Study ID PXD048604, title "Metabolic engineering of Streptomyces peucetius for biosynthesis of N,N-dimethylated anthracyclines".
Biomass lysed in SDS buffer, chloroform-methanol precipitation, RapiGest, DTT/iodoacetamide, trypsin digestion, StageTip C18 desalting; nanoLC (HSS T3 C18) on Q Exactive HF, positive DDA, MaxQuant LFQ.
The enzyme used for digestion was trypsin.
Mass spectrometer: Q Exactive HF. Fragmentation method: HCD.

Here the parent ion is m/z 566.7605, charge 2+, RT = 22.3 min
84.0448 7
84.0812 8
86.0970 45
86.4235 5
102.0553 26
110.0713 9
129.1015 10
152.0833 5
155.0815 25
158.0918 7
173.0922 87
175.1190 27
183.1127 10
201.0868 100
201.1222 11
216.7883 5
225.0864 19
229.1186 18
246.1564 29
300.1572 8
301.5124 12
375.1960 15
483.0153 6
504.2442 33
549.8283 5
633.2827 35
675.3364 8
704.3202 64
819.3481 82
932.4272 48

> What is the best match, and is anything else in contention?
AELDAEEEAR (0.99)

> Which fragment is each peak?
201.0868 (b2) | 173.0922 (a2) | 819.3481 (y7) | 704.3202 (y6) | 932.4272 (y8) | 86.0970 (Imm-L/I) | 633.2827 (y5) | 504.2442 (y4) | 246.1564 (y2) | 175.1190 (y1) | 102.0553 (Imm-E) | 229.1186 (internal-LD) | 375.1960 (y3) | 201.1222 (internal-LD-CO) | 300.1572 (internal-LDA) | 158.0918 (y1-NH3) | 84.0448 (Imm-E-H2O)

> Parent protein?
Pyruvate dehydrogenase (Acetyl-transferring) E1 component subunit alpha (pdhA, A0ABY6IHU1), residues 371 to 380.

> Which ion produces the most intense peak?
At m/z 201.0868 the ion is b2, which denotes the first 2 residues (AE), charge 1+.

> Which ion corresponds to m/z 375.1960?
m/z 375.1960 is y3: the last 3 residues (EAR), charge 1+.